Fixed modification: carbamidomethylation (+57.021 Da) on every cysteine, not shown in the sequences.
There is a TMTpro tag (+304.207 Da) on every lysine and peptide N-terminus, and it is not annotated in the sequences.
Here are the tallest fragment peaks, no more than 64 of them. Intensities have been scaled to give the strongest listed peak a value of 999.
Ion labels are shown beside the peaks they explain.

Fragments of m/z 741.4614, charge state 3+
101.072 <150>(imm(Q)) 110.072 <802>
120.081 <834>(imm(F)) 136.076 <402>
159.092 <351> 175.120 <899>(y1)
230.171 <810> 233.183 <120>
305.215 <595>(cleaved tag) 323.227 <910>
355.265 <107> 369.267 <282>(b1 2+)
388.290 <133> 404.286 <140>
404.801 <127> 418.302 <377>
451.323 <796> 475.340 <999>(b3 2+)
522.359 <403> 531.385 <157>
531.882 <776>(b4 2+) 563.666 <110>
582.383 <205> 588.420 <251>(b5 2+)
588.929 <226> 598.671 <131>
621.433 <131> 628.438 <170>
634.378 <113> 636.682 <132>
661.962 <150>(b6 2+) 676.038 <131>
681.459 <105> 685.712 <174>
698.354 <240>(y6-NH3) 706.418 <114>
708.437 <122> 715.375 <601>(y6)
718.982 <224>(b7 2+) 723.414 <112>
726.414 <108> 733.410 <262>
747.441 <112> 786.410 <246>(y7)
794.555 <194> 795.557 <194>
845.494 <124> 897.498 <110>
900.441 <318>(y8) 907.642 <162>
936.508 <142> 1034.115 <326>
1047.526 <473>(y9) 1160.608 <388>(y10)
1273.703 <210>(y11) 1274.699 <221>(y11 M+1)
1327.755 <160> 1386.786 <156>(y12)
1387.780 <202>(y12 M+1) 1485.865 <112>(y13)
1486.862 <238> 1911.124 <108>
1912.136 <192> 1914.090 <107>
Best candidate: KVLIIFNAPSLQDR, probability 99%
Modifications: only the fixed ones
Chemical formula: C90[13C]14H174N22[15N]4O26
Monoisotopic mass: 2221.3444 Da
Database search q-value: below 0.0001
Protein: IQ motif and SEC7 domain-containing protein 2 (Iqsec2, Q5DU25)
Residues: 1046-1059
Taxon: Mus musculus
Measured neutral mass: 2221.362 Da
Order not fixed by the main ion series: P9-D13

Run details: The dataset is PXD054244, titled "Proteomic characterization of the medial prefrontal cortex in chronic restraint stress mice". Source species: Mus musculus. Recorded for this sample: material: medial prefrontal cortex. The protease used was trypsin. Note that the instrument was Orbitrap Fusion Lumos.